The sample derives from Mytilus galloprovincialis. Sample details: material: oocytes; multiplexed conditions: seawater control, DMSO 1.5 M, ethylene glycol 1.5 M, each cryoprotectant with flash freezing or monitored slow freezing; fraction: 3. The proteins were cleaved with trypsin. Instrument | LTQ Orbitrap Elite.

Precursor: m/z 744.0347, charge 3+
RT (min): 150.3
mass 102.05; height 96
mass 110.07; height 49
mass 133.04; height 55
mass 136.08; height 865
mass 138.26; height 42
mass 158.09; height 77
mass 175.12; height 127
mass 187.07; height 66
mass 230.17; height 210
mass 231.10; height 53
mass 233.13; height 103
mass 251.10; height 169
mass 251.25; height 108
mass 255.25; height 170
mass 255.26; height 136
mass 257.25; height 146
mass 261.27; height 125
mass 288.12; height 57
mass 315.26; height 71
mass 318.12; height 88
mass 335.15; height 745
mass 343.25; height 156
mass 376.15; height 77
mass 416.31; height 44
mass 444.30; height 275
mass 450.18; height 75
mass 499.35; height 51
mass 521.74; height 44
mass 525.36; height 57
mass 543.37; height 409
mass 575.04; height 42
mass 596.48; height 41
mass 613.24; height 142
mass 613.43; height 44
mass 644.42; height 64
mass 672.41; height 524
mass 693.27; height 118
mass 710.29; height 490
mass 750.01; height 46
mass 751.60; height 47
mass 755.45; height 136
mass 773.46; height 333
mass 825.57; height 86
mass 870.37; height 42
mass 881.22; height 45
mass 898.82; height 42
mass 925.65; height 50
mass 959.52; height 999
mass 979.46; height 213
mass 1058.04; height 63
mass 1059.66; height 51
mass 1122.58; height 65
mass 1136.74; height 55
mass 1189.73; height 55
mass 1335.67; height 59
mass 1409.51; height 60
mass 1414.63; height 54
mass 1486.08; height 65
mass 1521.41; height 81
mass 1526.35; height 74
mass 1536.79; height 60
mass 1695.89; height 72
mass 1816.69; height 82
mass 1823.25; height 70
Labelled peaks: no assignments
Suggested sequence: unknown
Neutral mass: 2229.082 Da